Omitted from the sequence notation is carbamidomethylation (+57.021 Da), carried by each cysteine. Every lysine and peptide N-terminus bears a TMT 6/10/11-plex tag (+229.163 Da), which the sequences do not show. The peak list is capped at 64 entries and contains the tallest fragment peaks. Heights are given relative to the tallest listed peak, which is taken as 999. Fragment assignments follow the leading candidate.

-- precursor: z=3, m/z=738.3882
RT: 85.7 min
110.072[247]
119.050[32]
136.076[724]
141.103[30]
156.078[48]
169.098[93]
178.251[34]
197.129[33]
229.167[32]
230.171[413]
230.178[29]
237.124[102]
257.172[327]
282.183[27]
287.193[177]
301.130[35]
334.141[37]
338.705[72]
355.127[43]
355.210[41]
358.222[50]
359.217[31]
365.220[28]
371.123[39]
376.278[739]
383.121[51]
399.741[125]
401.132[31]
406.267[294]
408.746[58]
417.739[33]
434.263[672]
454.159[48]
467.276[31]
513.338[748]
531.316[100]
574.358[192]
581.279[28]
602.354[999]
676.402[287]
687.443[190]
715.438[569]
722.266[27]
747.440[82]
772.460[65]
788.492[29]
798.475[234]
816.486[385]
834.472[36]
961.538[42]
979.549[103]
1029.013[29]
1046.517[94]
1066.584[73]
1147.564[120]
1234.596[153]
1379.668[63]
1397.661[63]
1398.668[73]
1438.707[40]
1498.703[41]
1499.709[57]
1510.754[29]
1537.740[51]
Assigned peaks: y1 +K at 376.278, y2 +H at 513.338, y2^2+ at 257.172, y3 +Y at 676.402, y3^2+ at 338.705, y4 +A at 747.440, y5 +S at 834.472, y5^2+ at 417.739, y7 +N(-nh3)D at 1046.517, y8 +T at 1147.564, y9 +S at 1234.596, y10 +Y at 1397.661, y11 +T at 1498.703, b1 +G at 287.193, b2 +F at 434.263, b3 +P at 531.316, b4 +A at 602.354, b5 +I at 715.438, b6 +T at 816.486, b7 +Y at 979.549, b8 +S at 1066.584, b11 +TN(-nh3)D at 1379.668, b13 +SA at 1537.740, b6-H2O at 798.475, b7-H2O at 961.538, a2 at 406.267, a4 at 574.358, a5 at 687.443, a6 at 788.492, int PA-CO at 141.103, int PA at 169.098, int PAI at 282.183, int YH at 301.130, int N(-nh3)DSA at 371.123, int STN(-nh3)D at 401.132, imm H at 110.072, imm Y at 136.076, intact tag at 230.171, y10 M+1 at 1398.668, y11 M+1 at 1499.709
Call: GFPAITYSTN(-nh3)DSAYHK, 0.75
Neutral mass: 2212.143 Da

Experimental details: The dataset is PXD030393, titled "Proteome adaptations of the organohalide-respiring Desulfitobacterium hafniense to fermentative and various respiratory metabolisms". Sample: Desulfitobacterium hafniense DCB-2. Recorded for this sample: strain: DCB-2; material: cells; extract: OFF-Gel peptide fraction; fraction: 10. Enzymatic digestion was performed using trypsin. MS/MS on Orbitrap Fusion Lumos, fragmentation by HCD.